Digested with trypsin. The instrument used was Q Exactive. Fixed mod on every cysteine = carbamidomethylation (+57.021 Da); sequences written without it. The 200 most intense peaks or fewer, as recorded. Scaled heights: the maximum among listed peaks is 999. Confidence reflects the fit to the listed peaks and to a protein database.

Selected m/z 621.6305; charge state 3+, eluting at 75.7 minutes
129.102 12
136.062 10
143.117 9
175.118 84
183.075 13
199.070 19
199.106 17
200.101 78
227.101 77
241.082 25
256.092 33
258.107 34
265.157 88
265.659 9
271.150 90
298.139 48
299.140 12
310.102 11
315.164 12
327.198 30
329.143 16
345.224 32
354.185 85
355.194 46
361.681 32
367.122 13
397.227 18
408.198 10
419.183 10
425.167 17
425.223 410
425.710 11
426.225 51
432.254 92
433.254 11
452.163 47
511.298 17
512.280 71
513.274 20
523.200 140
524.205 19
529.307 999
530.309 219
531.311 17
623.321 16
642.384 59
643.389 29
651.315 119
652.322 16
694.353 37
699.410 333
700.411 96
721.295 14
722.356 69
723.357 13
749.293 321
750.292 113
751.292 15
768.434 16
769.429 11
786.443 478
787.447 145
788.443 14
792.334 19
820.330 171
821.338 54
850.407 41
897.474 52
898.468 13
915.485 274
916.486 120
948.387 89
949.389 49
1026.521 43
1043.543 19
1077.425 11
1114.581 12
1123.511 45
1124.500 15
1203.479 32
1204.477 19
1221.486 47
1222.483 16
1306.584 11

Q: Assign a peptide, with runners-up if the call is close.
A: RNT(ph)APEAQESGLPSGLR, probability 99%

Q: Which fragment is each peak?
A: 175.118 -> y1+ +R, 345.224 -> y3+ +GL, 432.254 -> y4+ +S, 529.307 -> y5+ +P, 265.157 -> y5++, 642.384 -> y6+ +L, 699.410 -> y7+ +G, 786.443 -> y8+ +S, 915.485 -> y9+ +E, 1043.543 -> y10+ +Q, 1114.581 -> y11+ +A, 271.150 -> b2+ +RN, 452.163 -> b3+ +T(ph), 523.200 -> b4+ +A, 749.293 -> b6+ +PE, 820.330 -> b7+ +A, 948.387 -> b8+ +Q, 1077.425 -> b9+ +E, 1221.486 -> b11+ +SG, 511.298 -> y5-H2O+, 512.280 -> y5-NH3+, 768.434 -> y8-H2O+, 897.474 -> y9-H2O+, 1026.521 -> y10-NH3+, 513.274 -> y10-H2O++, 354.185 -> b3-H3PO4+, 425.223 -> b4-H3PO4+, 651.315 -> b6-H3PO4+, 722.356 -> b7-H3PO4+, 361.681 -> b7-H3PO4++, 850.407 -> b8-H3PO4+, 425.710 -> b8-H3PO4++, 1123.511 -> b11-H3PO4+, 1203.479 -> b11-H2O+, 721.295 -> a6+, 792.334 -> a7+, 199.106 -> internal PE-CO, 200.101 -> internal AQ, 227.101 -> internal PE, 258.107 -> internal QE, 298.139 -> internal APE, 329.143 -> internal EAQ, 355.194 -> internal SGLP, 265.659 -> y5++ iso1, 299.140 -> internal APE iso1, 426.225 -> b4-H3PO4+ iso1, 433.254 -> y4+ iso1, 524.205 -> b4+ iso1, 530.309 -> y5+ iso1, 531.311 -> y5+ iso2, 643.389 -> y6+ iso1, 652.322 -> b6-H3PO4+ iso1, 700.411 -> y7+ iso1, 723.357 -> b7-H3PO4+ iso1, 750.292 -> b6+ iso1, 751.292 -> b6+ iso2, 787.447 -> y8+ iso1, 788.443 -> y8+ iso2, 821.338 -> b7+ iso1, 916.486 -> y9+ iso1, 949.389 -> b8+ iso1, 1204.477 -> b11-H2O+ iso1, 1222.483 -> b11+ iso1

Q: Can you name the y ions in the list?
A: y1, y3, y4, y5, y6, y7, y8, y9, y10 and y11.

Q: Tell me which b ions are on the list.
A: b2, b3, b4, b6, b7, b8, b9 and b11.